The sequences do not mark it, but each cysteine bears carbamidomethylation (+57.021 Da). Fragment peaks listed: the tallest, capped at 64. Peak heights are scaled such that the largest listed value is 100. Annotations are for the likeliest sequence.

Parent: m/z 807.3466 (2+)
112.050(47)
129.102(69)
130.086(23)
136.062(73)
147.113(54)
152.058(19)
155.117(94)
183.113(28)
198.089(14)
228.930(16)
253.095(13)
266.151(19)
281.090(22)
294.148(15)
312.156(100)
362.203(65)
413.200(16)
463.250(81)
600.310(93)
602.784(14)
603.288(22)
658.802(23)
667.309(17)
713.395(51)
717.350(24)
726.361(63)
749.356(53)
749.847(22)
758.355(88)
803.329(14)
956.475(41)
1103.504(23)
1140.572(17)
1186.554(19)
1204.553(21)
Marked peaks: 129.102 = y(1)-H2O, 130.086 = y(1)-NH3, 147.113 = y(1), 183.113 = b(2)-H3PO4, 253.095 = a(2), 281.090 = b(2), 312.156 = b(3)-H3PO4, 362.203 = y(3), 413.200 = b(4)-H3PO4, 463.250 = y(4), 600.310 = y(5), 602.784 = y(10) 2+, 658.802 = y(11)-NH3 2+, 667.309 = y(11) 2+, 713.395 = y(6), 758.355 = parent-H3PO4 2+, 803.329 = b(7)-H3PO4, 956.475 = y(8), 1103.504 = y(9), 1140.572 = y(10)-CH4SO, 1186.554 = y(10)-H2O, 1204.553 = y(10)
Top hit: S(ph)IETM(ox)NEIHTSQK 0.99
PTMs: phosphorylation on S1 and oxidation on M5 | Error: -1.1 ppm | Cleavages seen: 9 of 12 | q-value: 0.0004 | Source protein: AIP3 domain-containing protein (C14F11.4, B3WFT8) | Species: Caenorhabditis elegans | Residues whose order the peaks leave open: S1-I2, N6-E7, S11-Q12

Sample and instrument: Source organism: Caenorhabditis elegans. Sample conditions: material: whole animals, neuronal proteins labelled by TurboID; genotype: pkc-1(nj3) loss of function; pan-neuronal TurboID; time: young adult; extract: streptavidin-enriched proteins, phosphopeptides. The proteins underwent trypsin digestion. Measured on Q Exactive HF (HCD).